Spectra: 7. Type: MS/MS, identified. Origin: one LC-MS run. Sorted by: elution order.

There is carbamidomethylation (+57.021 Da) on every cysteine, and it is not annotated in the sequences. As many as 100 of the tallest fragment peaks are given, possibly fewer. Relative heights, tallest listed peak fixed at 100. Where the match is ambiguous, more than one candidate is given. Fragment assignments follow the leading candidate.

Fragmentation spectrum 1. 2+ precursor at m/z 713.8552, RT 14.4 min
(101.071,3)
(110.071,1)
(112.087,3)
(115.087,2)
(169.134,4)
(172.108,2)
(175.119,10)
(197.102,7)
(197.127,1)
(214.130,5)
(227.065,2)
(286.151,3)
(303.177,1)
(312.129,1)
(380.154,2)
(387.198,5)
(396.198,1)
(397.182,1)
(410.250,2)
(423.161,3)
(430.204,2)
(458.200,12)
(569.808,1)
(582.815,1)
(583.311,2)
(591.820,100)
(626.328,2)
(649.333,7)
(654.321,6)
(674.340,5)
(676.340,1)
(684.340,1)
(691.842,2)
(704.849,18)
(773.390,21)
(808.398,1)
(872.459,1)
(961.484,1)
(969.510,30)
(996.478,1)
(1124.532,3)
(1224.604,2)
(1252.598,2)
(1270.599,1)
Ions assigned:
- 101.071: Q immonium
- 112.087: R-NH3 immonium
- 169.134: int PV-CO
- 175.119: y_1
- 197.127: int PV
- 214.130: int GR
- 227.065: b_2-H2O
- 286.151: y_2-NH3
- 303.177: y_2
- 387.198: y_7++
- 410.250: int GRPV
- 430.204: a_4
- 458.200: b_4
- 582.815: y_11-H2O++
- 583.311: y_11-NH3++
- 591.820: y_11++
- 626.328: a_6
- 649.333: y_12++
- 654.321: b_6
- 676.340: y_6
- 704.849: precursor-H2O++
- 773.390: y_7
- 808.398: b_8
- 872.459: y_8
- 969.510: y_9
- 996.478: b_10
- 1124.532: b_11
- 1224.604: a_12
- 1252.598: b_12
Proposed sequence: EDGRPVPGSTQQR (99%)
Modified residues: none
Chemical formula: C57H95N21O22
Order not shown by the fragments: G3-R4, S9-T10

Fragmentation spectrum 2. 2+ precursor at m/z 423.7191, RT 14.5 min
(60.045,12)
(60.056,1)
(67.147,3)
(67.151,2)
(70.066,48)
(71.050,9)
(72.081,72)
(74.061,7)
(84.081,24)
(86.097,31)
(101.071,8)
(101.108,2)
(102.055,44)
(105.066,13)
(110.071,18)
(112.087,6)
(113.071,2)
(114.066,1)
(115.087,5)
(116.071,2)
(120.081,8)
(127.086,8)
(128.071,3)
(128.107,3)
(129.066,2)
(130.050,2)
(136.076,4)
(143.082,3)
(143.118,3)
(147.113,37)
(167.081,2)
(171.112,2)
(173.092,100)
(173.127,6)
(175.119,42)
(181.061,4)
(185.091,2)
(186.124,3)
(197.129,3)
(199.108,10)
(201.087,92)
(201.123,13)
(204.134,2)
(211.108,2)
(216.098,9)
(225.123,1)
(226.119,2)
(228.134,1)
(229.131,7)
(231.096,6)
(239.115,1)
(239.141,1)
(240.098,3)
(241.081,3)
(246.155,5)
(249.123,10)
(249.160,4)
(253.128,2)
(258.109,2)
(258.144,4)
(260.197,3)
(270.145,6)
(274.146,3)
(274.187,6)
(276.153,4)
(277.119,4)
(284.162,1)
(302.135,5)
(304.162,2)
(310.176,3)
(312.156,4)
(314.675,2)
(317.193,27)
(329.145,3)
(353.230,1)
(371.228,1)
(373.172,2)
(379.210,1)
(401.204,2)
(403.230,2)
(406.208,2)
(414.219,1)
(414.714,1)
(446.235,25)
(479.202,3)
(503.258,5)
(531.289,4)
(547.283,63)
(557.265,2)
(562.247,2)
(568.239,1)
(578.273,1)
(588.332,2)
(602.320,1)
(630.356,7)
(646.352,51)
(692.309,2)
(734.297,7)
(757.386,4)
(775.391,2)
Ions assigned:
- 72.081: V immonium
- 74.061: T immonium
- 102.055: E immonium
- 112.087: R-NH3 immonium
- 115.087: int AA-CO
- 143.082: int AA
- 173.092: a_2
- 173.127: int VT-CO
- 175.119: y_1
- 201.087: b_2
- 201.123: int VT
- 229.131: y_2-NH3
- 231.096: int TE
- 246.155: y_2
- 274.146: y_5++
- 302.135: int TEA
- 314.675: y_6-H2O++
- 317.193: y_3
- 373.172: int TEAA
- 401.204: b_4
- 414.714: precursor-H2O++
- 446.235: y_4
- 547.283: y_5
- 646.352: y_6
- 757.386: y_7-H2O
- 775.391: y_7
Proposed sequence: AEVTEAAR (99%)
Modified residues: none
Chemical formula: C34H59N11O14
Order not shown by the fragments: none

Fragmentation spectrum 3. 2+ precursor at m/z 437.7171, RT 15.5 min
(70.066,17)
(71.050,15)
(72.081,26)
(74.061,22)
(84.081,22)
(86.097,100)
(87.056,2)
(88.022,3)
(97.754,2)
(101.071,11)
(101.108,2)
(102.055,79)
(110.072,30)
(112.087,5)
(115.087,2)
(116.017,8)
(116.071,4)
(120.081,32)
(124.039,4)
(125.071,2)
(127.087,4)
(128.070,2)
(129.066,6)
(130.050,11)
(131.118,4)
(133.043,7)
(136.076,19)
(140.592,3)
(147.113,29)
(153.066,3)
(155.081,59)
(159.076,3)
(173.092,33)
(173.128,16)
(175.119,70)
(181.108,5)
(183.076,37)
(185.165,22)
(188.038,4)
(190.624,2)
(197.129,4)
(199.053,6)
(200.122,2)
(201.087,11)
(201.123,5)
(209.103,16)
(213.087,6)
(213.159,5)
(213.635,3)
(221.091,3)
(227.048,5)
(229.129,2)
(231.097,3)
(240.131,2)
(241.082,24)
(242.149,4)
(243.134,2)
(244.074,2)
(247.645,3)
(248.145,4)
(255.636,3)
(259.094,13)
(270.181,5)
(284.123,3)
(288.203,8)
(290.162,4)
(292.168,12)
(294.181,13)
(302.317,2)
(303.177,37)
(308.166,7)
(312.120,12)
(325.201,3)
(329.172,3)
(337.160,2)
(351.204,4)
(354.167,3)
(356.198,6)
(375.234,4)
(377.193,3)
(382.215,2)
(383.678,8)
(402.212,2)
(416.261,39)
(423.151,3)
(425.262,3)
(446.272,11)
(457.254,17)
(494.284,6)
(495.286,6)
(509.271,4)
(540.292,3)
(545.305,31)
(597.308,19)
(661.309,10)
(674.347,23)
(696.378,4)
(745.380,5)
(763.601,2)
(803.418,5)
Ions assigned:
- 86.097: L/I immonium
- 101.071: Q immonium
- 102.055: a_1
- 112.087: R-NH3 immonium
- 173.092: a_2
- 175.119: y_1
- 183.076: b_2-H2O
- 201.087: b_2
- 231.097: int EE-CO
- 241.082: int EE-H2O
- 242.149: int LQ
- 243.134: int EL
- 259.094: int EE
- 303.177: y_2
- 312.120: b_3-H2O
- 416.261: y_3
- 545.305: y_4
- 674.347: y_5
- 745.380: y_6
Proposed sequence: EAEELQR (99%)
Modified residues: none
Chemical formula: C35H59N11O15
Order not shown by the fragments: none

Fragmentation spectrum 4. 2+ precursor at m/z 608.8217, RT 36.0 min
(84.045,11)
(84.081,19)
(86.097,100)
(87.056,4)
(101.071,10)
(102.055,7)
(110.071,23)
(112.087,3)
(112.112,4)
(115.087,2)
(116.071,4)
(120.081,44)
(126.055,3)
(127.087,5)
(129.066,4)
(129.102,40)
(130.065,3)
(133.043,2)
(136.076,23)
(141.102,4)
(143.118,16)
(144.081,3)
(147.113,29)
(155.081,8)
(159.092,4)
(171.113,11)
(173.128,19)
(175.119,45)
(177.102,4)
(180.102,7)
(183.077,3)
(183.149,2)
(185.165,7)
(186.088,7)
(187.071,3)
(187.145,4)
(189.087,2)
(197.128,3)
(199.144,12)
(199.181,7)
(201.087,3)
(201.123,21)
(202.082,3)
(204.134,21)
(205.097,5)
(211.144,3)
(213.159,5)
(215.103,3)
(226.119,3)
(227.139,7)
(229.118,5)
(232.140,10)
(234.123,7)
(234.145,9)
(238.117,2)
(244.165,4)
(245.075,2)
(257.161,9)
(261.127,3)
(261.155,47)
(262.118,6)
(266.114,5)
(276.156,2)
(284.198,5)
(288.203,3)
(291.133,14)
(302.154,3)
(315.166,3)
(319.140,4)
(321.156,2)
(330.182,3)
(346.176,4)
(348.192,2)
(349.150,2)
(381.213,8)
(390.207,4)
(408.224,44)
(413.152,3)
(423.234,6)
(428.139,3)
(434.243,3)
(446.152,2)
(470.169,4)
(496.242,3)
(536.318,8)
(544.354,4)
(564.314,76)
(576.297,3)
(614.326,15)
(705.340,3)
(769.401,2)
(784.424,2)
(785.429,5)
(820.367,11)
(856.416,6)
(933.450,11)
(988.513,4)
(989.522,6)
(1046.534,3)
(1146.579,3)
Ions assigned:
- 84.045: E-H2O immonium
- 84.081: K-NH3 immonium
- 86.097: L/I immonium
- 87.056: N immonium
- 102.055: E immonium
- 129.102: y_1-H2O
- 143.118: a_2
- 147.113: y_1
- 171.113: b_2
- 276.156: y_2
- 284.198: b_3
- 576.297: y_5
- 705.340: y_6
- 820.367: y_7
- 933.450: y_8
- 1046.534: y_9
Proposed sequence: GLILDENSVEK (98%)
Modified residues: none
Chemical formula: C52H89N13O20
Order not shown by the fragments: G1-L2, N7-V9

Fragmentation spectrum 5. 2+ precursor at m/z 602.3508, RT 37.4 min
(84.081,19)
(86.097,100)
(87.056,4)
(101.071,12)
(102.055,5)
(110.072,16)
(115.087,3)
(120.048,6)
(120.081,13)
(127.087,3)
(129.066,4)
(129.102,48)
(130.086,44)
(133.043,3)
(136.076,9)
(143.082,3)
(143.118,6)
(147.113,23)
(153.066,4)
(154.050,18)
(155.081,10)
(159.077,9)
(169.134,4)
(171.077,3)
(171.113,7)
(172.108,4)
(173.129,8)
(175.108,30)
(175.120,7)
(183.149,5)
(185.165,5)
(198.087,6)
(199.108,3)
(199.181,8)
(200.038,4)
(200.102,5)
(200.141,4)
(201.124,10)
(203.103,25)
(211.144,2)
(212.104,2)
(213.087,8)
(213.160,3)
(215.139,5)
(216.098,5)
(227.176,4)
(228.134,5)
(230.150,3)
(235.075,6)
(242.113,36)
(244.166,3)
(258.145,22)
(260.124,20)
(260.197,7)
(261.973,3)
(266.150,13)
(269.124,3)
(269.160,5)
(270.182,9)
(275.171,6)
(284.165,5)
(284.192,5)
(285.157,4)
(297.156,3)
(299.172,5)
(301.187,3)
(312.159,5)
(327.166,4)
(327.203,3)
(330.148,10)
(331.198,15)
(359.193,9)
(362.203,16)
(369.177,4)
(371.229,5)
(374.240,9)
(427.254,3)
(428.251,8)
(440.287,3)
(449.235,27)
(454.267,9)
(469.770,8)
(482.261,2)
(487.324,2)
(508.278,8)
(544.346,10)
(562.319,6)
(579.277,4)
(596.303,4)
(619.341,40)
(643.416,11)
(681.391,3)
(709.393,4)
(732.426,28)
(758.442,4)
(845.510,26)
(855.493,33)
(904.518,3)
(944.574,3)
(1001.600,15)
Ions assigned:
- 84.081: K-NH3 immonium
- 86.097: L/I immonium
- 101.071: Q immonium
- 129.102: y_1-H2O
- 130.086: y_1-NH3
- 143.118: int LG-CO
- 147.113: y_1
- 159.077: int TG
- 171.113: int LG
- 173.129: int IS-CO
- 175.108: a_2
- 185.165: int VL-CO
- 198.087: int SQ-H2O
- 199.181: int LL-CO
- 201.124: int IS
- 203.103: b_2
- 213.160: int VL
- 216.098: int SQ
- 227.176: int LL
- 242.113: b_3-H2O
- 258.145: y_2-NH3
- 260.124: b_3
- 270.182: int GVL
- 275.171: y_2
- 331.198: a_4
- 359.193: b_4
- 362.203: y_3
- 371.229: int TGVL
- 449.235: y_4
- 454.267: b_5-H2O
- 562.319: y_5
- 619.341: y_6
- 732.426: y_7
- 845.510: y_8
- 944.574: y_9
- 1001.600: y_10
Proposed sequence: TTGVLLGISSQK (99%)
Modified residues: none
Chemical formula: C52H94N14O18
Order not shown by the fragments: none

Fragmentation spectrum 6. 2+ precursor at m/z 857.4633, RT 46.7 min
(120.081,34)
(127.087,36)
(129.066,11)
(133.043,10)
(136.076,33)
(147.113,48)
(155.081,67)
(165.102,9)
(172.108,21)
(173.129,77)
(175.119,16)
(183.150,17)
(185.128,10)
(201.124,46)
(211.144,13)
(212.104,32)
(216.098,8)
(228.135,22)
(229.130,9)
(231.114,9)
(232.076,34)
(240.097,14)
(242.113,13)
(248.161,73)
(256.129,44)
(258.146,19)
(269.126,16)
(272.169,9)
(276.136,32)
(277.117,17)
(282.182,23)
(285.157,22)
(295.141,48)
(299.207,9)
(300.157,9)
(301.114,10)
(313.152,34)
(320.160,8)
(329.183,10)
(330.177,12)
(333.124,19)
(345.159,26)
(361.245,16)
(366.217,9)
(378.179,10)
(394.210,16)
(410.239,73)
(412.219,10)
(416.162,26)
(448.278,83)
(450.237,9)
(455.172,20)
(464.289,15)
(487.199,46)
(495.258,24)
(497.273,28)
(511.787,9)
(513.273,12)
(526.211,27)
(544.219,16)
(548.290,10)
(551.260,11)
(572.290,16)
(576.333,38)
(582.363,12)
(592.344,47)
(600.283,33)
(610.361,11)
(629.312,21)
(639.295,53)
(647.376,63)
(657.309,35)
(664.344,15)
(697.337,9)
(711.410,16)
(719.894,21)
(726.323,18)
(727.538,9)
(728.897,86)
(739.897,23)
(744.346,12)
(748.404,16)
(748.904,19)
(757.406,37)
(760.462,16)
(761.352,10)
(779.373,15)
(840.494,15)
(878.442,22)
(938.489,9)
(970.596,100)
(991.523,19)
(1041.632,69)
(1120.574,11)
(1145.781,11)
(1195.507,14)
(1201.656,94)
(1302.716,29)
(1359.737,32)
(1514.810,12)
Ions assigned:
- 127.087: int GP-CO
- 133.043: C(cam) immonium
- 147.113: y_1
- 155.081: int GP
- 173.129: a_2
- 183.150: int LP-CO
- 185.128: int AL
- 201.124: b_2
- 211.144: int LP
- 212.104: int GPG
- 216.098: int QS
- 232.076: int CA
- 248.161: y_2
- 256.129: int PGT
- 258.146: b_3
- 282.182: int ALP
- 313.152: int GPGT
- 329.183: int QSI
- 333.124: int TCA
- 345.159: int CAL
- 361.245: y_3
- 394.210: b_5-H2O
- 410.239: int PLAQ
- 412.219: b_5
- 416.162: int PGTC
- 448.278: y_4
- 487.199: int PGTCA
- 495.258: b_6-H2O
- 497.273: int PLAQS
- 513.273: b_6
- 576.333: y_5
- 600.283: int PGTCAL
- 610.361: int PLAQSI
- 647.376: y_6
- 719.894: y_14-H2O++
- 726.323: b_8-H2O
- 728.897: y_14++
- 744.346: b_8
- 748.404: y_15-H2O++
- 748.904: y_15-NH3++
- 757.406: y_15++
- 760.462: y_7
- 840.494: y_8-NH3
- 970.596: y_9
- 1041.632: y_10
- 1120.574: b_12-H2O
- 1201.656: y_11
- 1302.716: y_12
- 1359.737: y_13
Proposed sequence: SLGPGTCALPLAQSITK (99%)
Modified residues: only the fixed ones
Chemical formula: C74H128N20O24S
Order not shown by the fragments: S1-L2, L9-P10

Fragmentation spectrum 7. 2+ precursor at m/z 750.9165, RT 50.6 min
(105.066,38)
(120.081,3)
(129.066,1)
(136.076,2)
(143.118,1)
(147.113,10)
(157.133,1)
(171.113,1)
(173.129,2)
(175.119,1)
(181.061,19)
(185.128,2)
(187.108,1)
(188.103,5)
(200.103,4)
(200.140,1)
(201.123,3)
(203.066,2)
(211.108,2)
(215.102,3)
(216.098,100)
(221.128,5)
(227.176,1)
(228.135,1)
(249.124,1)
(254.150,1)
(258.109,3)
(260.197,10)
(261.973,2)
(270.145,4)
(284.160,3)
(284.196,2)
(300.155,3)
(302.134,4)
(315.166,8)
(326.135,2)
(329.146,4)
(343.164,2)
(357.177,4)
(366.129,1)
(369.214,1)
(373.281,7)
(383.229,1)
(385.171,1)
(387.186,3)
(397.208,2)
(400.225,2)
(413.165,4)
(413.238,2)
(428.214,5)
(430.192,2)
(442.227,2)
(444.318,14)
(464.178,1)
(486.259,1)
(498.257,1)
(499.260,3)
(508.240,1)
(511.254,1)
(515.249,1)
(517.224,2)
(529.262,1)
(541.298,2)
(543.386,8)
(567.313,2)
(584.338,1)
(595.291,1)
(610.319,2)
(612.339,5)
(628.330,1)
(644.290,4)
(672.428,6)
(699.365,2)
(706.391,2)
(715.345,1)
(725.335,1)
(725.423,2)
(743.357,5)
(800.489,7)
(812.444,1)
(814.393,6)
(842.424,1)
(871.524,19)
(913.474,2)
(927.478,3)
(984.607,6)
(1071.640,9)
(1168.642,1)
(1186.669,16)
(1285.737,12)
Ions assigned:
- 143.118: int VA-CO
- 147.113: y_1
- 157.133: int LA-CO
- 171.113: int VA
- 173.129: int SL-CO
- 185.128: int LA
- 187.108: int VD-CO
- 188.103: a_2
- 200.103: int AQ
- 200.140: int QV-CO
- 201.123: int SL
- 203.066: int DS
- 215.102: int VD
- 216.098: b_2
- 227.176: int LL
- 228.135: int QV
- 258.109: int QE
- 260.197: y_2
- 284.196: int VAL
- 300.155: int EVA
- 302.134: int VDS
- 315.166: b_3
- 329.146: int AQE
- 343.164: int QVD
- 357.177: int QEV
- 373.281: y_3
- 387.186: int DSLA
- 413.165: b_4-NH3
- 413.238: int EVAL
- 428.214: int AQEV
- 430.192: b_4
- 442.227: int LAQE
- 444.318: y_4
- 517.224: b_5
- 543.386: y_5
- 672.428: y_6
- 800.489: y_7
- 871.524: y_8
- 984.607: y_9
- 1071.640: y_10
- 1186.669: y_11
- 1285.737: y_12
Proposed sequence: SQVDSLAQEVALLK (99%)
Modified residues: none
Chemical formula: C65H113N17O23
Order not shown by the fragments: S1-Q2

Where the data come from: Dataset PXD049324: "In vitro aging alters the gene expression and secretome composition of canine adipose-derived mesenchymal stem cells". The sample under study is from Canis lupus familiaris. The sample: strain: adipose-derived mesenchymal stem cells; material: secretome (conditioned culture medium); health: healthy donor; medium: serum-free DMEM low glucose, 48 h; extract: TCA/deoxycholate protein precipitation, trypsin digest. Digestion was done with trypsin. Instrument of acquisition: Q Exactive Plus.